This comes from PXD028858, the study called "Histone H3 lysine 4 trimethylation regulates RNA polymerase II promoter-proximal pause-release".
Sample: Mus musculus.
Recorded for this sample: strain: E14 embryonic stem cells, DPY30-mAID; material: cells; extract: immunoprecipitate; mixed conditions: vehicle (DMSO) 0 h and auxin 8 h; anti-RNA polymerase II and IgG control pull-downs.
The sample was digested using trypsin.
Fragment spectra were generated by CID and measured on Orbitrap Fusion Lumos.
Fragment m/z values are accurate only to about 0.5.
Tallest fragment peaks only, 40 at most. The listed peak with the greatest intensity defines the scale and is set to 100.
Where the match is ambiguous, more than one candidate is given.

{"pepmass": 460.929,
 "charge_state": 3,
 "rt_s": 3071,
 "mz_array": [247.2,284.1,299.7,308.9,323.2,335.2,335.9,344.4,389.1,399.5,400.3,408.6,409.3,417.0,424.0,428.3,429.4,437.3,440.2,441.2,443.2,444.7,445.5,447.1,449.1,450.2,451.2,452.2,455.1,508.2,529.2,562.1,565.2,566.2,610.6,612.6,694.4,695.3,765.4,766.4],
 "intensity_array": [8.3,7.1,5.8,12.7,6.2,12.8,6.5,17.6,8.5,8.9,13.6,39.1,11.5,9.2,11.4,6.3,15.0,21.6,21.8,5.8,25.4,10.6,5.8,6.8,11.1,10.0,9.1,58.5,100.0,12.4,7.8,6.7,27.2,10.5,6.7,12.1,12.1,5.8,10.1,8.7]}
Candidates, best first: {"(+304.21)-SHSAEGGK(+304.21)": "99%"}
Chemical formula: C46[13C]14H99N13[15N]4O19; Theoretical neutral mass: 1379.7654 Da; Intensity explained: 50%; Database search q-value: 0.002; Protein: Cyclin-dependent kinase 11B (Cdk11b, P24788); Taxon: Mus musculus; Precursor neutral mass: 1379.765 Da; Residues whose order the peaks leave open: S1-H2
Interpreted peaks:
455.1	precursor-H2O 3+
408.6	b5 2+
565.2	y3
437.3	b6 2+
344.4	b4 2+
335.2	b4-H2O 2+
308.9	b3 2+
508.2	y2
694.4	y4
566.2	y3 iso1
765.4	y5
451.2	y1
529.2	b2
428.3	b6-H2O 2+
695.3	y4 iso1